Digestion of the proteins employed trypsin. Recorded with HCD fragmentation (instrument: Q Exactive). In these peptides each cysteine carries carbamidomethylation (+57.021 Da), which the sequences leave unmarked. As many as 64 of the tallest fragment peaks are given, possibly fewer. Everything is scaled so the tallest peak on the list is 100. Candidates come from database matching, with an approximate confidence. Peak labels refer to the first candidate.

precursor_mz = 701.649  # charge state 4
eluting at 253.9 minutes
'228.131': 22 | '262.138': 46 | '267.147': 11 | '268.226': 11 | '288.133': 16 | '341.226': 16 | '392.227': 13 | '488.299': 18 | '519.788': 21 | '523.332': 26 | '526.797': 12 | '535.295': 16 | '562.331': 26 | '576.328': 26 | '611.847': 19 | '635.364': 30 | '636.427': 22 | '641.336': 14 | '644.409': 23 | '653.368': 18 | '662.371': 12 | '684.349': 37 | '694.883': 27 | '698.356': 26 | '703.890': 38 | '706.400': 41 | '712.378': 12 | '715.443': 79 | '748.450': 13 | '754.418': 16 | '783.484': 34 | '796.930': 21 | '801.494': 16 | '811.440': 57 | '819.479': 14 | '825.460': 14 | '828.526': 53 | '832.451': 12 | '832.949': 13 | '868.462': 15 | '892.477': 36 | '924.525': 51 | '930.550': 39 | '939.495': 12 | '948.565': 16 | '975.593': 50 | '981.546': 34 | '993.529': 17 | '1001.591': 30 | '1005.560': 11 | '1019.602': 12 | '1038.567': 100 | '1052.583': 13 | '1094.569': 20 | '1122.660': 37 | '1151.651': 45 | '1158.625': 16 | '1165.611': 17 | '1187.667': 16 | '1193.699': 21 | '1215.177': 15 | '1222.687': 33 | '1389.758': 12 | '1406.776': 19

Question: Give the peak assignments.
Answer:
b11	1038.567
y7	715.443
b8	811.440
y8	828.526
b9	924.525
y9	975.593
y3	262.138
b12	1151.651
b15-H2O^2	703.890
y10	1122.660
b10	981.546
b13	1222.687
b12^2	576.328
b7	698.356
y6	644.409
b3	228.131
b11^2	519.788
y11	1193.699
b16-H2O^2	796.930
b13^2	611.847
b15-H2O	1406.776
b14-H2O^2	653.368
int. FLAR	488.299
b22^2	1158.625
b6	535.295
int. TW	288.133
int. LAR	341.226
b23^2	1215.177
b17-H2O^2 13C	832.949
b14^2	662.371
b17-H2O^2	832.451

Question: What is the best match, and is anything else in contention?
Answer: AVGVAHYLLGGIATTWAFFLARIISVG, probability 99%

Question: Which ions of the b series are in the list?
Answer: b3, b6, b7, b8, b9, b10, b11, b12, b13, b14, b22 and b23.

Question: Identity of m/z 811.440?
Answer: That's b8 at m/z 811.440, in other words the first 8 residues (AVGVAHYL), charge 1+.

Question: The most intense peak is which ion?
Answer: Identity of m/z 1038.567: b11 - the first 11 residues (AVGVAHYLLGG), charge 1+.